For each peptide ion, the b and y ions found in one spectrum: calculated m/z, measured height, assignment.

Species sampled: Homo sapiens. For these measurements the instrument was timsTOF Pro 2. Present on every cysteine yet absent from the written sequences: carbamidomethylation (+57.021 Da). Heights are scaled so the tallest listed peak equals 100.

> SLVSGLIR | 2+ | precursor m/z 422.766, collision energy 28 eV
288.20 10 y2
300.19 4 b3
401.29 7 y3
458.31 18 y4
545.34 100 y5
557.33 6 b6
644.41 42 y6
757.49 8 y7

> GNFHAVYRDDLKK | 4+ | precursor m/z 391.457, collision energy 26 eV
388.29 61 y3
473.24 78 b8^2+
503.32 61 y4
518.79 55 y8^2+
527.24 41 b5
554.31 73 y9^2+
622.84 100 y10^2+
774.45 34 y6
1107.62 57 y9

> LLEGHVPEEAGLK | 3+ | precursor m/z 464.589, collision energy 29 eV
275.65 38 b5^2+
317.22 42 y3
388.26 43 y4
413.24 5 b4
517.30 17 y5
550.30 38 b5
583.30 29 y11^2+
639.84 15 y12^2+
649.37 40 b6
743.39 100 y7
746.42 15 b7
842.46 27 y8
1036.54 5 y10

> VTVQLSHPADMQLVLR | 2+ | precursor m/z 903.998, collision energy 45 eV
428.25 46 b4
500.36 39 y4
541.33 63 b5
628.37 71 b6
628.41 22 y5
759.45 30 y6
765.43 79 b7
862.48 34 b8
874.48 17 y7
945.52 46 y8
1042.57 100 y9
1048.54 43 b10
1179.63 84 y10
1266.66 43 y11
1379.75 5 y12
1420.73 5 b13

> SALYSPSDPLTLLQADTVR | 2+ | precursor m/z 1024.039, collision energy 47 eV
272.16 87 b3
274.19 7 y2
375.24 58 y3
435.22 92 b4
490.26 54 y4
522.26 62 b5
561.30 68 y5
619.31 36 b6
689.36 87 y6
706.34 54 b7
802.44 100 y7
821.37 100 b8
915.53 53 y8
1016.57 58 y9
1031.50 45 b10
1129.66 49 y10
1132.55 22 b11
1226.71 51 y11
1245.64 26 b12
1341.74 43 y12
1358.72 46 b13
1428.77 16 y13
1525.82 35 y14
1612.85 40 y15

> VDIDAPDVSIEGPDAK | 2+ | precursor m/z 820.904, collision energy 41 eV
328.19 29 b3
333.18 11 y3
430.23 23 y4
443.21 55 b4
487.25 44 y5
514.25 39 b5
611.30 28 b6
616.29 100 y6
726.33 24 b7
729.38 39 y7
816.41 69 y8
825.40 12 b8
912.43 27 b9
915.48 18 y9
1025.52 14 b10
1030.51 21 y10
1127.56 62 y11
1154.56 15 b11
1198.59 40 y12
1313.62 21 y13
1426.71 12 y14
1541.73 21 y15

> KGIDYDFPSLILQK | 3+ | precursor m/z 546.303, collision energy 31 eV
251.17 16 y4^2+
275.17 12 y2
299.21 25 b3
388.26 35 y3
399.76 43 y7^2+
414.23 18 b4
473.29 19 y8^2+
501.34 38 y4
512.24 22 b9^2+
577.30 36 b5
614.42 61 y5
692.33 100 b6
701.46 43 y6
798.51 72 y7
839.39 24 b7
1023.48 6 b9
1060.60 7 y9
1136.56 3 b10
1249.65 14 b11

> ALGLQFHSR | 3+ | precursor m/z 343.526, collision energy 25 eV
262.15 39 y2
337.67 31 y5^2+
394.21 22 y6^2+
399.21 52 y3
422.72 30 y7^2+
479.27 27 y8^2+
546.28 81 y4
674.34 100 y5
787.42 20 y6
844.44 54 y7

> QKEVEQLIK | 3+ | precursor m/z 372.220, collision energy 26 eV
260.20 81 y2
315.69 7 y5^2+
373.28 69 y3
386.20 56 b3
429.75 7 y7^2+
485.27 64 b4
501.34 84 y4
614.31 40 b5
630.38 100 y5
729.45 54 y6
742.37 17 b6
858.49 89 y7

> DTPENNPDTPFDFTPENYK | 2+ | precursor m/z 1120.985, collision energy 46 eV
557.22 61 b5
650.31 55 y5
671.26 42 b6
751.36 38 y6
898.43 100 y7
984.39 46 b9
1013.46 55 y8
1257.58 13 y10
1343.54 26 b12
1358.63 31 y11
1570.71 56 y13
1591.65 23 b14

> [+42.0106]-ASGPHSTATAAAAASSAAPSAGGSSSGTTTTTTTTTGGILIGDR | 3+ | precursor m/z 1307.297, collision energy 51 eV
347.17 54 y3
460.25 52 y4
573.34 100 y5
604.29 79 b14^2+
686.42 60 y6
691.32 6 b16^2+
743.44 35 y7
762.36 56 b18^2+
800.46 41 y8
946.94 43 b23^2+
990.46 6 b24^2+
994.46 51 b11
1002.56 68 y10
1043.02 6 y22^2+
1065.50 52 b12
1071.53 27 y23^2+
1103.61 72 y11
1107.05 62 y24^2+
1136.53 30 b13
1199.09 92 y26^2+
1204.65 8 y12
1207.05 6 b29^2+
1207.57 46 b14
1357.16 6 y30^2+
1452.67 6 b17